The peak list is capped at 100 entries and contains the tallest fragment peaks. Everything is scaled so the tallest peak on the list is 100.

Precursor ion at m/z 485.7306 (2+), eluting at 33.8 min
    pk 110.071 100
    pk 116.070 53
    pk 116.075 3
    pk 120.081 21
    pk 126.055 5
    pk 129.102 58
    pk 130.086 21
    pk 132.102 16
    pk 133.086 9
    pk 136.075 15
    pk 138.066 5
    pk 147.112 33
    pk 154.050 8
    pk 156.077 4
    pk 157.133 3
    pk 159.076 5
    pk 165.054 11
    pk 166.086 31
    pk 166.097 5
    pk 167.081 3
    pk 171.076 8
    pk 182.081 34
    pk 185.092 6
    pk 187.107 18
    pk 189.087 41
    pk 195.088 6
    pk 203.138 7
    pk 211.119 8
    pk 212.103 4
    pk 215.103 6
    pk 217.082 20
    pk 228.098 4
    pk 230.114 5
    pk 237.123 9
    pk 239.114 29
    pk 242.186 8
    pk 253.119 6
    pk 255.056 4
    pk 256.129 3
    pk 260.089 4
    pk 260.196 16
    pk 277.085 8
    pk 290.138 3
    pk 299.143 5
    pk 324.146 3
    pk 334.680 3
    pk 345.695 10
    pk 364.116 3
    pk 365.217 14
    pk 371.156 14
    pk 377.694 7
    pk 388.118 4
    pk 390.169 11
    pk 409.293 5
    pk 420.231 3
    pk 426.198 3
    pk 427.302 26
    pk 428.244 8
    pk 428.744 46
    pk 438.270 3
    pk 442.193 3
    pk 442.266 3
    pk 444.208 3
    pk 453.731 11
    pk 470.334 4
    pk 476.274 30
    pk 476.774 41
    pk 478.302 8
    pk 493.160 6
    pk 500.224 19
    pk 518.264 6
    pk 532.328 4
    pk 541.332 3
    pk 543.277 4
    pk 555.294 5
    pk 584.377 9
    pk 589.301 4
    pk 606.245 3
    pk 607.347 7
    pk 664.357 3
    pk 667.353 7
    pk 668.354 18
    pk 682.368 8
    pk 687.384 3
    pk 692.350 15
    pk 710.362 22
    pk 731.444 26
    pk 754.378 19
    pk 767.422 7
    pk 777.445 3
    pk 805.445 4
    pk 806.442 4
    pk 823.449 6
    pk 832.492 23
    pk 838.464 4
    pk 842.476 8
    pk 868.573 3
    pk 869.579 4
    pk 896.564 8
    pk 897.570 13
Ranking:
- SEM(ox)ELKAF (prob. 0.99)
Calculated monoisotopic mass: 969.4477 Da
Mass error: -1.1 ppm
Intensity explained: 17%
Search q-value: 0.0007
Species: Homo sapiens
Precursor neutral mass: 969.447 Da
Residues the ladder does not order: S1-E2
Assigned peaks: y1+ +F at 166.086 | y2+ +A at 237.123 | y3+ +K at 365.217 | y4+ +L at 478.302 | y5+ +E at 607.347 | y6+ +M(ox) at 754.378 | y6++ at 377.694 | b2+ +SE at 217.082 | b3+ +M(ox) at 364.116 | b4+ +E at 493.160 | b5+ +L at 606.245 | y6-CH4SO++ at 345.695 | a2+ at 189.087 | prec-CH4SO++ at 453.731 | F immonium at 120.081

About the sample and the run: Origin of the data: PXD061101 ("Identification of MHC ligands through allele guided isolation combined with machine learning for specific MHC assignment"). Sample species: Homo sapiens. Sample details: strain: LP-1; material: cell line MHC class I immunopeptides; extract: 50% acetonitrile C18 elution. Protease digestion: not performed. Tandem mass spectra were obtained on Q Exactive by means of HCD fragmentation.